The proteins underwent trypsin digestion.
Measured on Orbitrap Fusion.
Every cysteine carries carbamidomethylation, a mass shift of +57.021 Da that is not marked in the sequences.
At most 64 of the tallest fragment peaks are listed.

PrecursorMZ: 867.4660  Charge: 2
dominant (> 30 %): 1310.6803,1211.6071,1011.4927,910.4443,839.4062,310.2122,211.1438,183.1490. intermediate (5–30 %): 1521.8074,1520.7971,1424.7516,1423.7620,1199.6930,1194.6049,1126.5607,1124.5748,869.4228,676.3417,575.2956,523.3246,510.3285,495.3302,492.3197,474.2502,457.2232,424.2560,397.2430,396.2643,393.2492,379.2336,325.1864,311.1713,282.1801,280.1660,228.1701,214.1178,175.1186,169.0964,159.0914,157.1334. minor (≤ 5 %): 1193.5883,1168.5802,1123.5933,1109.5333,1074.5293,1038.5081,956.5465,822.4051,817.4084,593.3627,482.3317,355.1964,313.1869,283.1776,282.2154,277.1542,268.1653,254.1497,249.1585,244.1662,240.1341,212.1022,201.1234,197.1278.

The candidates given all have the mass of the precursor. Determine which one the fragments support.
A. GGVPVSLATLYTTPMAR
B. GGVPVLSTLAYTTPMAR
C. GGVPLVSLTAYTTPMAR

Option: C; peptide: GGVPLVSLTAYTTPMAR. Matched b and y ions: 10 for A, 13 for B and 15 for C.

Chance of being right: 0.99
Peak assignments: y1 at 175.12; internal-PL-CO at 183.15; internal-VP at 197.13; internal-SL at 201.12; internal-PL at 211.14; b3 at 214.12; internal-GVP at 254.15; a4 at 283.18; internal-VPL at 310.21; b4 at 311.17; internal-PLVS at 397.24; b5 at 424.26; y4-NH3 at 457.22; y4 at 474.25; a6 at 495.33; internal-PLVSL at 510.33; b6 at 523.32; y5 at 575.30; y6 at 676.34; y7 at 839.41; y8 at 910.44; y9 at 1011.49; y10 at 1124.57; y11-H2O at 1193.59; y11 at 1211.61; y12 at 1310.68; y13 at 1423.76